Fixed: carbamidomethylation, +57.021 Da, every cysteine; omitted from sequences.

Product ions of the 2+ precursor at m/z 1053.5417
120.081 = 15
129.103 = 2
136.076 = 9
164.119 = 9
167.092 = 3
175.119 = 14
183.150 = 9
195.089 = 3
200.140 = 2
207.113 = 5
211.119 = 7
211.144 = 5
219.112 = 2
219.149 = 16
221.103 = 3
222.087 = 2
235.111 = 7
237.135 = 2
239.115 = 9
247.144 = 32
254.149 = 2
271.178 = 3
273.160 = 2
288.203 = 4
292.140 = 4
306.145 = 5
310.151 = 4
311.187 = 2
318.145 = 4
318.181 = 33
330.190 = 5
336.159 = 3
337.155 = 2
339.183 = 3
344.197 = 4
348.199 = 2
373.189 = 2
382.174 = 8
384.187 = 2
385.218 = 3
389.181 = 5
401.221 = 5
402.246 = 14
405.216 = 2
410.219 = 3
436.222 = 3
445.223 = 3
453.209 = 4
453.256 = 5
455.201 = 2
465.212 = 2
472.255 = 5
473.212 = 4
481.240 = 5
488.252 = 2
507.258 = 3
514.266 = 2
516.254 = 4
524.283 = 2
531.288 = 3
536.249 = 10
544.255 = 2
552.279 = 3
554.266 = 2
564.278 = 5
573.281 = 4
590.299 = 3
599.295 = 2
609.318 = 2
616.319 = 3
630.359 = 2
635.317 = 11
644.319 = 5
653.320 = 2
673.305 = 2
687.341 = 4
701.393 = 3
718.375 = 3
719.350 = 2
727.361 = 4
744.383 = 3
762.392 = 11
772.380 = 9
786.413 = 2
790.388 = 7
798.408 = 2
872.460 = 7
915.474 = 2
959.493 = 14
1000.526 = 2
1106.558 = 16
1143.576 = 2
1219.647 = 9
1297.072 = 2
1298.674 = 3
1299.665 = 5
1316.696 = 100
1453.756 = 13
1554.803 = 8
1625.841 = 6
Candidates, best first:
  VFAYATHPIFSGNAVENIR - confident
Calculated monoisotopic mass: 2105.0694 Da
Bond coverage: 16 of 18
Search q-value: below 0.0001
Protein match: Ribose-phosphate pyrophosphokinase (prsA, B4EVR3)
Residues: 244-262
Species: Proteus mirabilis
Precursor neutral mass: 2105.069 Da
Annotated peaks: 1316.696 y12, 318.181 b3, 247.144 b2, 219.149 a2, 1106.558 y10, 120.081 imm(F), 175.119 y1, 402.246 y3, 959.493 y9, 1453.756 y13, 762.392 a7, 635.317 b6-H2O, 183.150 PI-CO internal, 1219.647 y11, 136.076 imm(Y), 239.115 TH internal, 772.380 b7-H2O, 1554.803 y14, 382.174 FAY internal, 872.460 y8, 790.388 b7, 211.119 TH-CO internal, 1625.841 y15, 211.144 PI internal, 481.240 b4, 306.145 AYA internal, 1299.665 y12-NH3, 288.203 y2, 310.151 ATH internal, 473.212 YATH internal, 292.140 ATH-H2O internal, 531.288 y4, 552.279 b5, 1298.674 y12-H2O, 718.375 y13-H2O 2+, 385.218 y3-NH3, 221.103 TH-H2O internal, 271.178 y2-NH3, 701.393 y6, 524.283 a5, 798.408 y7-NH3, 219.112 FA internal, 1000.526 b9, 405.216 IFSG internal, 630.359 y5, 514.266 y4-NH3

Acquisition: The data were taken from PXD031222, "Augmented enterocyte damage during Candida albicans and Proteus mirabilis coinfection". Species in the dataset: Candida albicans and Proteus mirabilis HI4320. The sample: strain: HI4320; medium: KBM cell culture medium; treatment: none (unconditioned medium); time: 5 h. The enzyme used for digestion was trypsin. The mass spectrometer was Q Exactive HF.